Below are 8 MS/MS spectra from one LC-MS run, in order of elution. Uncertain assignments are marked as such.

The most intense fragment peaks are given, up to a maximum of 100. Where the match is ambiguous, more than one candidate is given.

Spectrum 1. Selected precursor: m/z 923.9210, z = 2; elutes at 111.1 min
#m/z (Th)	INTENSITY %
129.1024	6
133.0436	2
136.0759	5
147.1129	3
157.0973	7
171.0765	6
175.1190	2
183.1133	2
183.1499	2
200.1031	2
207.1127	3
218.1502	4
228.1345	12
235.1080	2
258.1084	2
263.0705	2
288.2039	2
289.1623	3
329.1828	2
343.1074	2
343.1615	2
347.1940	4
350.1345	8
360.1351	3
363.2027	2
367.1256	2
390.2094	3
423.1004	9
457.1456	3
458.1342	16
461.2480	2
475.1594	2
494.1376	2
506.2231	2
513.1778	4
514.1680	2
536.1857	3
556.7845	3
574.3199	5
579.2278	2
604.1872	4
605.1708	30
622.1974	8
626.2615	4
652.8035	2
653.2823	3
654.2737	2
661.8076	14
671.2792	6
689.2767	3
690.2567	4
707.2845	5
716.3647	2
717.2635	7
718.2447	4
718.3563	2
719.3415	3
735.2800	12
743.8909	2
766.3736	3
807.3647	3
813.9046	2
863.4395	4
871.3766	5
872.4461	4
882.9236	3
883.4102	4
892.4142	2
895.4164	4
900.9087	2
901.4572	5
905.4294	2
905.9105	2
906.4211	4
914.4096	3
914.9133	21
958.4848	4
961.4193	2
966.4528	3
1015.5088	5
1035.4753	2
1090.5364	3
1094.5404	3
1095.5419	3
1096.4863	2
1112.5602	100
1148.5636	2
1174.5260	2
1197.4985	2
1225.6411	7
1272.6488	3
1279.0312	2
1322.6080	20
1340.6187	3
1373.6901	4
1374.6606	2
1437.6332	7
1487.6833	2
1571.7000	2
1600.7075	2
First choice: QAC[Carbamidomethyl]DM[Oxidation]IPGGPTENLEAK
Probability correct: 99%
Modifications: carbamidomethylation on C3 and oxidation on M5
Calculated mass: 1845.8237 Da
Backbone bonds with an ion: 12 of 16
Measured neutral mass: 1845.827 Da
Order not fixed by the main ion series: Q1-A2, P10-E12, N13-L14
Peak labels:
| m/z | ion |
|---|---|
| 147.1129 | y1 |
| 218.1502 | y2 |
| 347.1940 | y3 |
| 574.3199 | y5 |
| 901.4572 | y8 |
| 958.4848 | y9 |
| 1015.5088 | y10 |
| 1112.5602 | y11 |
| 556.7845 | y11(2+) |
| 1225.6411 | y12 |
| 200.1031 | b2 |
| 360.1351 | b3 |
| 475.1594 | b4 |
| 622.1974 | b5 |
| 735.2800 | b6 |
| 129.1024 | y1-H2O |
| 329.1828 | y3-H2O |
| 1094.5404 | y11-H2O |
| 1095.5419 | y11-NH3 |
| 343.1074 | b3-NH3 |
| 457.1456 | b4-H2O |
| 458.1342 | b4-NH3 |
| 604.1872 | b5-H2O |
| 605.1708 | b5-NH3 |
| 671.2792 | b6-CH4SO |
| 717.2635 | b6-H2O |
| 707.2845 | a6 |
| 914.9133 | prec-H2O(2+) |
| 228.1345 | int(NL) |
| 263.0705 | int(DM[Oxidation]) |
| 423.1004 | int(C[Carbamidomethyl]DM[Oxidation]) |
| 494.1376 | int(AC[Carbamidomethyl]DM[Oxidation]) |
| 536.1857 | int(C[Carbamidomethyl]DM[Oxidation]I) |
| 133.0436 | immonium C(cam) |

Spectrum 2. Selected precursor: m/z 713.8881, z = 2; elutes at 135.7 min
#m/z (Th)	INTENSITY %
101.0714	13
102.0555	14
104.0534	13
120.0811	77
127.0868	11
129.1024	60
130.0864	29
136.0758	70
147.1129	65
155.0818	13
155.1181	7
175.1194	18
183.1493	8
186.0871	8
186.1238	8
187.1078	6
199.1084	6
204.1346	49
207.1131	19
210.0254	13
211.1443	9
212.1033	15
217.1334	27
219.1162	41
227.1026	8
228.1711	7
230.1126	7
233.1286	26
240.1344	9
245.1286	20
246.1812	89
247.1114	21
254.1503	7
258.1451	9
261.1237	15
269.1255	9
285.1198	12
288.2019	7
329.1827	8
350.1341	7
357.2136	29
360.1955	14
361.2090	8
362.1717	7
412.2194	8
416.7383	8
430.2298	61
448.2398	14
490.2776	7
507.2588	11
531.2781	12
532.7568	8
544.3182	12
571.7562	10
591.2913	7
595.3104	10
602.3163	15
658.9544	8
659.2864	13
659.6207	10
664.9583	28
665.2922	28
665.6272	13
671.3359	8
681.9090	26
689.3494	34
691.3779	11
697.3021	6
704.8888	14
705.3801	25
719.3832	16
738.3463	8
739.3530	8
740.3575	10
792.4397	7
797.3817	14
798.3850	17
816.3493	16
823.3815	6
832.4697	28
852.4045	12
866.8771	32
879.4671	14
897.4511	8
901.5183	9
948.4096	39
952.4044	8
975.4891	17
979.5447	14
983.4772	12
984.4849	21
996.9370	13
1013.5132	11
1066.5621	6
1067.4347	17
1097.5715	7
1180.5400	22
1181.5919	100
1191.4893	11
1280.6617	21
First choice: RLYGTQLFSDVK
Probability correct: 99%
Modifications: none
Calculated mass: 1425.7616 Da
Backbone bonds with an ion: 7 of 11
Measured neutral mass: 1425.762 Da
Order not fixed by the main ion series: R1-G4, T5-Q6
Peak labels:
| m/z | ion |
|---|---|
| 147.1129 | y1 |
| 246.1812 | y2 |
| 361.2090 | y3 |
| 448.2398 | y4 |
| 595.3104 | y5 |
| 490.2776 | b4 |
| 719.3832 | b6 |
| 360.1955 | b6(2+) |
| 832.4697 | b7 |
| 416.7383 | b7(2+) |
| 979.5447 | b8 |
| 1066.5621 | b9 |
| 1181.5919 | b10 |
| 1280.6617 | b11 |
| 129.1024 | y1-H2O |
| 130.0864 | y1-NH3 |
| 228.1711 | y2-H2O |
| 430.2298 | y4-H2O |
| 704.8888 | prec-H2O(2+) |
| 705.3801 | prec-NH3(2+) |
| 350.1341 | int(FSD) |
| 101.0714 | immonium Q |
| 120.0811 | immonium F |
| 136.0758 | immonium Y |

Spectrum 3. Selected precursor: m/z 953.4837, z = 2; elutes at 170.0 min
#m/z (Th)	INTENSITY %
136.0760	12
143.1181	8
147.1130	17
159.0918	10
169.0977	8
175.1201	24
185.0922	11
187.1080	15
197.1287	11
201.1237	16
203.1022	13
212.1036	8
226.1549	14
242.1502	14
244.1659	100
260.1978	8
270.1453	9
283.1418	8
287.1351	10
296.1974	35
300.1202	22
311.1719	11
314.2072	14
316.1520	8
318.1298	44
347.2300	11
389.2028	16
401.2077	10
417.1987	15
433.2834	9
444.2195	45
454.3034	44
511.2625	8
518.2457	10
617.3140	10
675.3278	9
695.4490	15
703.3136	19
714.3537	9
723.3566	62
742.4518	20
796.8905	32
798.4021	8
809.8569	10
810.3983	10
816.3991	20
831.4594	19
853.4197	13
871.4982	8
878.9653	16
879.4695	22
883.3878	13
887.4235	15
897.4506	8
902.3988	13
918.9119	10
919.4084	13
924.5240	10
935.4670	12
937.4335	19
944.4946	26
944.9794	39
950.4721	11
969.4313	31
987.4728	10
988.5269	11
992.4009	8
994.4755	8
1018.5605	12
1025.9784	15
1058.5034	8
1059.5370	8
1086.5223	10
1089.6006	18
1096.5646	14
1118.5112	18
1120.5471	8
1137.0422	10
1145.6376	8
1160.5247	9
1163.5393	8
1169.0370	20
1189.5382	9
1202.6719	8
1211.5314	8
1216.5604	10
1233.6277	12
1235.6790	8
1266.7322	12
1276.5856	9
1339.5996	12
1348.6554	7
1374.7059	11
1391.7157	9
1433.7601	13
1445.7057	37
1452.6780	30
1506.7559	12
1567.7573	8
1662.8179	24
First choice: LSIFPDHGDGGDGALPLPK
Probability correct: 90%
Modifications: none
Calculated mass: 1904.9632 Da
Backbone bonds with an ion: 12 of 18
Measured neutral mass: 1904.953 Da
Order not fixed by the main ion series: L1-S2, G8-D9, G10-D12, G13-A14, P16-L17
Peak labels:
| m/z | ion |
|---|---|
| 147.1130 | y1 |
| 244.1659 | y2 |
| 454.3034 | y4 |
| 695.4490 | y7 |
| 924.5240 | y10 |
| 1096.5646 | y12 |
| 1233.6277 | y13 |
| 617.3140 | y13(2+) |
| 1348.6554 | y14 |
| 1445.7057 | y15 |
| 723.3566 | y15(2+) |
| 796.8905 | y16(2+) |
| 201.1237 | b2 |
| 314.2072 | b3 |
| 1211.5314 | b12 |
| 1339.5996 | b14 |
| 1452.6780 | b15 |
| 1662.8179 | b17 |
| 226.1549 | y2-H2O |
| 714.3537 | y15-H2O(2+) |
| 296.1974 | b3-H2O |
| 944.4946 | prec-H2O(2+) |
| 944.9794 | prec-NH3(2+) |
| 242.1502 | int(GAL) |

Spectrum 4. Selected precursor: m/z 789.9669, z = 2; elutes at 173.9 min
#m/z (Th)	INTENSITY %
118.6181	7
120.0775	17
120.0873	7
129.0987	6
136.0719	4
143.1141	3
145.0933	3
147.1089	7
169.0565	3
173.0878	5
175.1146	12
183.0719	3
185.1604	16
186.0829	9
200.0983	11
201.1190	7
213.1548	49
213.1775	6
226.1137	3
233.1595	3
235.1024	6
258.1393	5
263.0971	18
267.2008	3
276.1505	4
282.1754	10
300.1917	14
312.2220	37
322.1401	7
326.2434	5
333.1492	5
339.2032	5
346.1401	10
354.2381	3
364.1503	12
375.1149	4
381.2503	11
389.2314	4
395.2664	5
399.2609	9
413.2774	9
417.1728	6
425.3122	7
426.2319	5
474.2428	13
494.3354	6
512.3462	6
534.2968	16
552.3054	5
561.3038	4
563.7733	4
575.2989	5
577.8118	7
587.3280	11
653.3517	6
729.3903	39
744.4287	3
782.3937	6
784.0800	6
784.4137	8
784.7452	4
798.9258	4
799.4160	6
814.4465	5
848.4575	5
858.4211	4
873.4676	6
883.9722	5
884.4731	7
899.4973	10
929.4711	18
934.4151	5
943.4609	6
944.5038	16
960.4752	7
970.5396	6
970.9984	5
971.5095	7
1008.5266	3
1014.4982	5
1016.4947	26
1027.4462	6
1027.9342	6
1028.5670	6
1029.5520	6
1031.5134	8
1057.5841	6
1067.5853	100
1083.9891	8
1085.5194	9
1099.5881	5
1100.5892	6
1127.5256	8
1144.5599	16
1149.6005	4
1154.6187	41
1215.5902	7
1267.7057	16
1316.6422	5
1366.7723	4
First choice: VLVLSPAGLPAGTLDR
Probability correct: 99%
Modifications: none
Calculated mass: 1577.9141 Da
Backbone bonds with an ion: 8 of 15
Measured neutral mass: 1577.919 Da
Order not fixed by the main ion series: V1-L2, G8-L9, P10-A11, G12-R16
Peak labels:
| m/z | ion |
|---|---|
| 561.3038 | y5 |
| 729.3903 | y7 |
| 899.4973 | y9 |
| 970.5396 | y10 |
| 1067.5853 | y11 |
| 534.2968 | y11(2+) |
| 1154.6187 | y12 |
| 577.8118 | y12(2+) |
| 1267.7057 | y13 |
| 1366.7723 | y14 |
| 425.3122 | b4 |
| 512.3462 | b5 |
| 494.3354 | b5-H2O |
| 300.1917 | int(VLS) |
| 326.2434 | int(LVL) |
| 339.2032 | int(PAGL) |
| 413.2774 | int(LVLS) |
Looks chimeric with: FDTAQSFETYLEK (2+, m/z 789.87): b3 364.1503, y4 552.3054, y5 653.3517, y6 782.3937, y8 1016.4947, y9 1144.5599, y10 1215.5902, y11 1316.6422

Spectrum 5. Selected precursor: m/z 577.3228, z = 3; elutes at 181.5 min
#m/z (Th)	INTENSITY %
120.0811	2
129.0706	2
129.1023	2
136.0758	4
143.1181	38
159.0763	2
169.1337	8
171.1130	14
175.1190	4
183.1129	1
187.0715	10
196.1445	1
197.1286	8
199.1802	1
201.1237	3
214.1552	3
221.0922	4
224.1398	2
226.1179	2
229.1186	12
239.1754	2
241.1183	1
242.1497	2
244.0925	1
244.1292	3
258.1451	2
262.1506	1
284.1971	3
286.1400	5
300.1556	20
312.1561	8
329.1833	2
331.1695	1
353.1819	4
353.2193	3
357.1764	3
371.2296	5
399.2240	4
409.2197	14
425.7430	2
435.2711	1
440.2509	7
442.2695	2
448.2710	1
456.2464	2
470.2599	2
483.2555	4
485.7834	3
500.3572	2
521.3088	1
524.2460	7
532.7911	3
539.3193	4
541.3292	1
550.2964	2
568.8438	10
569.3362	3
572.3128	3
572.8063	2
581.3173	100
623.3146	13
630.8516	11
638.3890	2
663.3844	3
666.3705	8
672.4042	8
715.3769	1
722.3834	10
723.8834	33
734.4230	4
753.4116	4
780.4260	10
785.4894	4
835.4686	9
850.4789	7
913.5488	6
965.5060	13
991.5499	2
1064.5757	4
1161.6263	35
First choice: GLIDAVPVDKVVDFSR
Probability correct: 99%
Modifications: none
Calculated mass: 1728.9410 Da
Backbone bonds with an ion: 14 of 15
Measured neutral mass: 1728.947 Da
Order not fixed by the main ion series: G1-L2
Peak labels:
| m/z | ion |
|---|---|
| 175.1190 | y1 |
| 262.1506 | y2 |
| 409.2197 | y3 |
| 524.2460 | y4 |
| 623.3146 | y5 |
| 722.3834 | y6 |
| 850.4789 | y7 |
| 425.7430 | y7(2+) |
| 965.5060 | y8 |
| 483.2555 | y8(2+) |
| 1064.5757 | y9 |
| 532.7911 | y9(2+) |
| 1161.6263 | y10 |
| 581.3173 | y10(2+) |
| 630.8516 | y11(2+) |
| 723.8834 | y13(2+) |
| 780.4260 | y14(2+) |
| 171.1130 | b2 |
| 284.1971 | b3 |
| 399.2240 | b4 |
| 470.2599 | b5 |
| 353.1819 | y6-NH3(2+) |
| 572.3128 | y10-H2O(2+) |
| 572.8063 | y10-NH3(2+) |
| 715.3769 | y13-NH3(2+) |
| 991.5499 | b10-NH3 |
| 143.1181 | a2 |
| 371.2296 | a4 |
| 442.2695 | a5 |
| 159.0763 | int(DA-CO) |
| 169.1337 | int(VP-CO) |
| 187.0715 | int(DA) |
| 197.1286 | int(VP) |
| 201.1237 | int(ID-CO) |
| 229.1186 | int(ID) |
| 244.1292 | int(DK) |
| 286.1400 | int(DAV) |
| 300.1556 | int(IDA) |
| 312.1561 | int(PVD) |
| 440.2509 | int(PVDK) |
| 539.3193 | int(PVDKV) |
| 638.3890 | int(PVDKVV) |
| 120.0811 | immonium F |

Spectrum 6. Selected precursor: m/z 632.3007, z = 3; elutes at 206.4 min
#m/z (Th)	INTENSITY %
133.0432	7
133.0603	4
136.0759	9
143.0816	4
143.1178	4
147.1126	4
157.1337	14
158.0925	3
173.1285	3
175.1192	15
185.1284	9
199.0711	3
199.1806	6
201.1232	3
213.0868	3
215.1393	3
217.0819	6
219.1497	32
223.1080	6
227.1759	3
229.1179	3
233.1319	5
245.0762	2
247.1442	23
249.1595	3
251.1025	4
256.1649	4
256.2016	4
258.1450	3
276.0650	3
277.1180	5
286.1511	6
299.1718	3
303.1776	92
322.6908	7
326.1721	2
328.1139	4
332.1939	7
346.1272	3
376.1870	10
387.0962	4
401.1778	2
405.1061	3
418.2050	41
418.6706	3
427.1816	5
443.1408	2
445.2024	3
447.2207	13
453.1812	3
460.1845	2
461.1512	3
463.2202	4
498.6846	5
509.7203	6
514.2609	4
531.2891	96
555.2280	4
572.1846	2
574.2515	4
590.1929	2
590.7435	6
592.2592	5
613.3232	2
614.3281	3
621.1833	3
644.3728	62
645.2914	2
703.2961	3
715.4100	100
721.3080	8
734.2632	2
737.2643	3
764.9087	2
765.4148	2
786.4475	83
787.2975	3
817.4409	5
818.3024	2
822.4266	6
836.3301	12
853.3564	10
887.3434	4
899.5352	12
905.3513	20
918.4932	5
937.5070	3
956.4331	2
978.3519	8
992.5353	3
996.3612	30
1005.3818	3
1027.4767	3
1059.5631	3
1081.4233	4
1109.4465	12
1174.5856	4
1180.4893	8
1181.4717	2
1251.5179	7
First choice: VFESEEDC[Carbamidomethyl]LAAILDQR
Probability correct: 99%
Modifications: carbamidomethylation on C8
Calculated mass: 1893.8778 Da
Backbone bonds with an ion: 14 of 15
Measured neutral mass: 1893.880 Da
Order not fixed by the main ion series: V1-F2
Peak labels:
| m/z | ion |
|---|---|
| 175.1192 | y1 |
| 303.1776 | y2 |
| 418.2050 | y3 |
| 531.2891 | y4 |
| 644.3728 | y5 |
| 322.6908 | y5(2+) |
| 715.4100 | y6 |
| 786.4475 | y7 |
| 899.5352 | y8 |
| 1059.5631 | y9 |
| 1174.5856 | y10 |
| 247.1442 | b2 |
| 376.1870 | b3 |
| 463.2202 | b4 |
| 592.2592 | b5 |
| 721.3080 | b6 |
| 836.3301 | b7 |
| 996.3612 | b8 |
| 1109.4465 | b9 |
| 1180.4893 | b10 |
| 1251.5179 | b11 |
| 158.0925 | y1-NH3 |
| 286.1511 | y2-NH3 |
| 401.1778 | y3-NH3 |
| 514.2609 | y4-NH3 |
| 574.2515 | b5-H2O |
| 703.2961 | b6-H2O |
| 978.3519 | b8-H2O |
| 219.1497 | a2 |
| 143.0816 | int(AA) |
| 157.1337 | int(LA-CO) |
| 185.1284 | int(LA) |
| 199.0711 | int(ES-H2O) |
| 199.1806 | int(IL-CO) |
| 201.1232 | int(LD-CO) |
| 217.0819 | int(ES) |
| 227.1759 | int(IL) |
| 229.1179 | int(LD) |
| 245.0762 | int(ED) |
| 256.1649 | int(LAA) |
| 276.0650 | int(DC[Carbamidomethyl]) |
| 277.1180 | int(FE) |
| 328.1139 | int(ESE-H2O) |
| 346.1272 | int(ESE) |
| 387.0962 | int(EDC[Carbamidomethyl]-H2O) |
| 405.1061 | int(EDC[Carbamidomethyl]) |
| 460.1845 | int(DC[Carbamidomethyl]LA) |
| 461.1512 | int(SEED) |
| 133.0432 | immonium C(cam) |

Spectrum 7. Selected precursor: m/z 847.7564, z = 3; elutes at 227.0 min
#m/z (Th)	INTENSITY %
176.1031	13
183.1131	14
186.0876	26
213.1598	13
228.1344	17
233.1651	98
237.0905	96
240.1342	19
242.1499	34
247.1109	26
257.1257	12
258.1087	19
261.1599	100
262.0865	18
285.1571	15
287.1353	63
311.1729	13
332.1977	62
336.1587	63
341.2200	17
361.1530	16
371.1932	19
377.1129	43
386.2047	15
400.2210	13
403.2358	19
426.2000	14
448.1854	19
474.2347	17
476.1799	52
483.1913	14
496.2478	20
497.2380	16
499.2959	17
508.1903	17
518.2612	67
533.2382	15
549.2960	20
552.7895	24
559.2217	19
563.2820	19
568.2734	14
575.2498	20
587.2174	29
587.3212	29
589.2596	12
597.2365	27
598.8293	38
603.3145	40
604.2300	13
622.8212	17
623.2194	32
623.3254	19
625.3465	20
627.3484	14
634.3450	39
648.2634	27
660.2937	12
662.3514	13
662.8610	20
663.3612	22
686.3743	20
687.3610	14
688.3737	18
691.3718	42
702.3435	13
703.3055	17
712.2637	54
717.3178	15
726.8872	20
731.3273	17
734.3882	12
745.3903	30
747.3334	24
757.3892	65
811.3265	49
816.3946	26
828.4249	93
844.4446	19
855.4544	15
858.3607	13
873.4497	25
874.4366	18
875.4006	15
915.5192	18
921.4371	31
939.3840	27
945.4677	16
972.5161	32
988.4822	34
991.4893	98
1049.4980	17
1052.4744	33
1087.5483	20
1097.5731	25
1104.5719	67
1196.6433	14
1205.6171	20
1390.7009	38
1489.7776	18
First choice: FLAADPAAAYITGQVLQVDGGM[Oxidation]VM[Oxidation]A
Probability correct: 90%
Modifications: oxidation on M22 and oxidation on M24
Calculated mass: 2540.2291 Da
Backbone bonds with an ion: 18 of 24
Measured neutral mass: 2540.247 Da
Order not fixed by the main ion series: F1-L2, P6-A8, G13-Q14, M24-A25
Peak labels:
| m/z | ion |
|---|---|
| 237.0905 | y2 |
| 336.1587 | y3 |
| 483.1913 | y4 |
| 597.2365 | y6 |
| 712.2637 | y7 |
| 811.3265 | y8 |
| 939.3840 | y9 |
| 1052.4744 | y10 |
| 261.1599 | b2 |
| 332.1977 | b3 |
| 403.2358 | b4 |
| 518.2612 | b5 |
| 757.3892 | b8 |
| 828.4249 | b9 |
| 991.4893 | b10 |
| 1104.5719 | b11 |
| 1205.6171 | b12 |
| 1390.7009 | b14 |
| 1489.7776 | b15 |
| 533.2382 | y6-CH4SO |
| 648.2634 | y7-CH4SO |
| 747.3334 | y8-CH4SO |
| 988.4822 | y10-CH4SO |
| 1087.5483 | y11-CH4SO |
| 233.1651 | a2 |
| 240.1342 | int(PAA) |
| 258.1087 | int(AAD) |
| 262.0865 | int(GGM[Oxidation]) |
| 285.1571 | int(GQV) |
| 287.1353 | int(TGQ) |
| 311.1729 | int(PAAA) |
| 341.2200 | int(QVL) |
| 361.1530 | int(GGM[Oxidation]V) |
| 371.1932 | int(LAAD) |
| 377.1129 | int(DGGM[Oxidation]) |
| 386.2047 | int(TGQV) |
| 400.2210 | int(ITGQ) |
| 474.2347 | int(PAAAY) |
| 587.3212 | int(PAAAYI) |

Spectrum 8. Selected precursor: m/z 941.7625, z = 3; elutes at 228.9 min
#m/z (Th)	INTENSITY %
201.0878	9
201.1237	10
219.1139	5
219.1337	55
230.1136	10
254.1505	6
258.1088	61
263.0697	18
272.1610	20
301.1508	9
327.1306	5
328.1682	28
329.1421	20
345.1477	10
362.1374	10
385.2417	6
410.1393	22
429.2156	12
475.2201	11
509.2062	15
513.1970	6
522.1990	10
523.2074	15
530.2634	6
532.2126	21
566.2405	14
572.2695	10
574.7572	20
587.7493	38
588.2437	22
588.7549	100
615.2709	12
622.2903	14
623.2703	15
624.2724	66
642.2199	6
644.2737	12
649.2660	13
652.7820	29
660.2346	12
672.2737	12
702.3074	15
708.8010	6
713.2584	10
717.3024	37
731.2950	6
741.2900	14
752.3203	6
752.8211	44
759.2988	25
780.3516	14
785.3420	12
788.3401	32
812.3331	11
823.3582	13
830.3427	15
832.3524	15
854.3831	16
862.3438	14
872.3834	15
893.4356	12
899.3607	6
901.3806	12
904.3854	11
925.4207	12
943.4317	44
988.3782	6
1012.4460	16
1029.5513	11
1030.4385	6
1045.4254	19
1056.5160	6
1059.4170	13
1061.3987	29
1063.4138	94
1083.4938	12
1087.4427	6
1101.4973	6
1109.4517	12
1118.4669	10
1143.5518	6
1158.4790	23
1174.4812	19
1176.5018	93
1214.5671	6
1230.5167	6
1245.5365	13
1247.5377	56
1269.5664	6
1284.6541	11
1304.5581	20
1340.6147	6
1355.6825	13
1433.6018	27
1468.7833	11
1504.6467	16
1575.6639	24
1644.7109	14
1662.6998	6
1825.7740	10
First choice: MPVTTGDC[Carbamidomethyl]SNIAGEAASYFDM[Oxidation]VISAIS
Probability correct: 80%
Alternative assignments: PMVTTGDC[Carbamidomethyl]SNIAGEAASYFDM[Oxidation]VISAIS 5%
Measured neutral mass: 2822.266 Da
Peak labels for the first candidate:
| m/z | ion |
|---|---|
| 219.1337 | y2 |
| 328.1682 | b3 |
| 429.2156 | b4 |
| 530.2634 | b5 |
| 702.3074 | b7 |
| 862.3438 | b8 |
| 1063.4138 | b10 |
| 1176.5018 | b11 |
| 1247.5377 | b12 |
| 1304.5581 | b13 |
| 1433.6018 | b14 |
| 1504.6467 | b15 |
| 1575.6639 | b16 |
| 1662.6998 | b17 |
| 1825.7740 | b18 |
| 201.1237 | y2-H2O |
| 272.1610 | y3-H2O |
| 1230.5167 | b12-NH3 |
| 1644.7109 | b17-H2O |
| 230.1136 | int(AAS) |
| 258.1088 | int(AGE) |
| 329.1421 | int(AGEA) |
| 362.1374 | int(DM[Oxidation]V) |
| 385.2417 | int(ISAI) |
| 410.1393 | int(FDM[Oxidation]) |
| 475.2201 | int(DM[Oxidation]VI) |
| 509.2062 | int(FDM[Oxidation]V) |
| 513.1970 | int(SYFD) |

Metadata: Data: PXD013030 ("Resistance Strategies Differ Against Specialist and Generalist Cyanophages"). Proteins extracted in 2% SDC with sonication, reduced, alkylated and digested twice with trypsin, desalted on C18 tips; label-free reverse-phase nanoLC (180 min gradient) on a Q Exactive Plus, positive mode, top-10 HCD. Sample details: organism: Synechococcus; treatment: cyanophage infection. Proteins were proteolysed with trypsin. Tandem mass spectra were obtained by HCD.